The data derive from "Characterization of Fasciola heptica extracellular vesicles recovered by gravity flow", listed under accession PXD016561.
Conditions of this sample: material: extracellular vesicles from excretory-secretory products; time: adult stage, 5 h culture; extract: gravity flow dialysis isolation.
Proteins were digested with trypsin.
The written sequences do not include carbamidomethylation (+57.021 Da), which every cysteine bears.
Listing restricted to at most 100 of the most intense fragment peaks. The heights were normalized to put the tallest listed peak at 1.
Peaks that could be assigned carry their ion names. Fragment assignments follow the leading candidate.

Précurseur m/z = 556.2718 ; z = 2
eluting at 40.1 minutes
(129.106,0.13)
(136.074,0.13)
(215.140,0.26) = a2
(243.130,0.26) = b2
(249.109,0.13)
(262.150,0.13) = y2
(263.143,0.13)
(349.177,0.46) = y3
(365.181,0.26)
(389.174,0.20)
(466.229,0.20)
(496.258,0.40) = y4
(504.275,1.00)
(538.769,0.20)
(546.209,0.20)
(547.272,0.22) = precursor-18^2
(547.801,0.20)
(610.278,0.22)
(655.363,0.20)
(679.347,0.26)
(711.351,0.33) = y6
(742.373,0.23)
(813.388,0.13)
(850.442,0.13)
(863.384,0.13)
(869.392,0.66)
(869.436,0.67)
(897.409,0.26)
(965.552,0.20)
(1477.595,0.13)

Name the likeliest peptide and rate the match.
EIGTTNFSSR
Match confidence: very high

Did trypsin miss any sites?
Missed sites: 0.

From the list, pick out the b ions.
b2.

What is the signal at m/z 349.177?
The ion y3 accounts for m/z 349.177: the last 3 residues (SSR), charge 1+.

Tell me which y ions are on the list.
y2, y3, y4 and y6.